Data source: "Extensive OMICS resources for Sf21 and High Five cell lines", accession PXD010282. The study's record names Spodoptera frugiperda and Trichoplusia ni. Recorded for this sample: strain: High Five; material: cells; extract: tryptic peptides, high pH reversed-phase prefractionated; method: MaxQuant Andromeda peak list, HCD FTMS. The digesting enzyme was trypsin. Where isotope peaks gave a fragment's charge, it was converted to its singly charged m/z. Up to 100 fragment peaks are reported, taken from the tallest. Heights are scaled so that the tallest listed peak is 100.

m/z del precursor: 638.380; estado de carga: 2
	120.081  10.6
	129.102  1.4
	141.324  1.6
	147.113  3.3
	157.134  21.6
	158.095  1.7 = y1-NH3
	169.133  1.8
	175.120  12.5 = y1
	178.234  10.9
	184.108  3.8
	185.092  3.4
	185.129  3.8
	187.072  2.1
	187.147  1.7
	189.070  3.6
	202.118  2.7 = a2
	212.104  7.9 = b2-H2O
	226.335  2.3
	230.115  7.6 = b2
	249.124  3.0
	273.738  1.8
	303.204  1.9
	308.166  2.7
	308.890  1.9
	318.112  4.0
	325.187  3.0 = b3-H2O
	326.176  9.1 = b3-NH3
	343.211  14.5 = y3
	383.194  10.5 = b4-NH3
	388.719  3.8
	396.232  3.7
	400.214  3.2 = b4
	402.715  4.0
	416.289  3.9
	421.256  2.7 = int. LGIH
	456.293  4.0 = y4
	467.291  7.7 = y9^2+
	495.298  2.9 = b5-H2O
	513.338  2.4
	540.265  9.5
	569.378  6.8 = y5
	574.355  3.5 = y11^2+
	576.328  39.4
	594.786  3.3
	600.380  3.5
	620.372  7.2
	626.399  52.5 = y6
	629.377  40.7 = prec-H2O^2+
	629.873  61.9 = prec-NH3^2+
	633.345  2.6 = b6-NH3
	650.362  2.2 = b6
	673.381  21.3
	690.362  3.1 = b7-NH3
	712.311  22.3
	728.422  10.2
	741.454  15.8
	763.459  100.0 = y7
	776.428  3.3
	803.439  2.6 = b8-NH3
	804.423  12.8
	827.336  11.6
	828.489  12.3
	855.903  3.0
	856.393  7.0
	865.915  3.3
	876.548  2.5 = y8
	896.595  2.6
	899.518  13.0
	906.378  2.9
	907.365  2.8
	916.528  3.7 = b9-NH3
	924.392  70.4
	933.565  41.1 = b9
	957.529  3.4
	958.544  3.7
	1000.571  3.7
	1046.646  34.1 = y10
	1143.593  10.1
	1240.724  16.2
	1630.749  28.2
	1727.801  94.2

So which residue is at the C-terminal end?
R (arginine).

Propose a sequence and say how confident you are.
QTLGIHGLLPAR (0.99)

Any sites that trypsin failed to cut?
Count: 0.

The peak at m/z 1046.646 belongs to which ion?
The ion at m/z 1046.646 is y10, corresponding to the last 10 residues (LGIHGLLPAR), charge 1+.

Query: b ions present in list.
b2, b4, b6 and b9.

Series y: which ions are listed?
y1, y3, y4, y5, y6, y7, y8, y9, y10 and y11.